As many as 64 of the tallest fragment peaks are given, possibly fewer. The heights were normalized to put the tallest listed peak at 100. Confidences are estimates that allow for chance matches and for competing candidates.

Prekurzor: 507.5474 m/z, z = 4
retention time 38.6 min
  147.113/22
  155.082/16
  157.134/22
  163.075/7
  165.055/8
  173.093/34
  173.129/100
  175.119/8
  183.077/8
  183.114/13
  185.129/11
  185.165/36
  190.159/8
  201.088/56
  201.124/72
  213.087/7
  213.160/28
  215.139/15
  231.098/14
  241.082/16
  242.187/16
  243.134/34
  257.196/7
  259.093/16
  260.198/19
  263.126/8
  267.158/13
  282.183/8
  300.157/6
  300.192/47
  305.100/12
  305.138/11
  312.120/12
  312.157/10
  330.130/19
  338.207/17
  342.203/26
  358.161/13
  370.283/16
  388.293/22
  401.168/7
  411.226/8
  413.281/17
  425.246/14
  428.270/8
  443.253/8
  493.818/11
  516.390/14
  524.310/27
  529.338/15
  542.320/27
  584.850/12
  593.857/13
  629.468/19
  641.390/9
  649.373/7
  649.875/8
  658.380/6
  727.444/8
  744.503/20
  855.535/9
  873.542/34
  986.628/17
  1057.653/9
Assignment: TVVLEVAEEALEDLKKLK (99%)
Modified residues: none
Precursor mass error: +2.1 ppm
Organism: Nitrospira moscoviensis
Residues whose order the peaks leave open: T1-V2
Marked peaks: y1 (147.113) | y2 (260.198) | y3 (388.293) | y4 (516.390) | y5 (629.468) | y6 (744.503) | y7 (873.542) | y8 (986.628) | y8++ (493.818) | y9 (1057.653) | y9++ (529.338) | y10++ (593.857) | y11++ (658.380) | b2 (201.124) | b3 (300.192) | b4 (413.281) | b5 (542.320) | b6 (641.390) | y2-H2O (242.187) | y3-H2O (370.283) | y7-H2O (855.535) | y7-H2O++ (428.270) | y10-H2O++ (584.850) | y11-H2O++ (649.373) | b2-H2O (183.114) | b3-H2O (282.183) | b5-H2O (524.310) | a2 (173.129) | internal AL-CO (157.134) | internal AE-CO (173.093) | internal AE-H2O (183.077) | internal AL (185.129) | internal VL-CO (185.165) | internal AE (201.088) | internal VL (213.160) | internal LE-CO (215.139) | internal EE-CO (231.098) | internal EE-H2O (241.082) | internal LE (243.134) | internal KK (257.196) | internal EE (259.093) | internal EVA (300.157) | internal AEE-H2O (312.120) | internal AEE (330.130) | internal VLE (342.203) | internal LED (358.161) | internal AEEA (401.168) | y11-H2O++ iso1 (649.875)

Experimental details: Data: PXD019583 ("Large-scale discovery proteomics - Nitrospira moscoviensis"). The sample was prepared from Nitrospira moscoviensis. Conditions of this sample: strain: M-1; genome: NZ_CP011801.1; material: cells; medium: NOB mineral salts medium with nitrite; setting: membrane bioreactor, steady state; extract: membrane protein fraction (DDM solubilised). Cleavage enzyme: trypsin. The measurements were made on Q Exactive.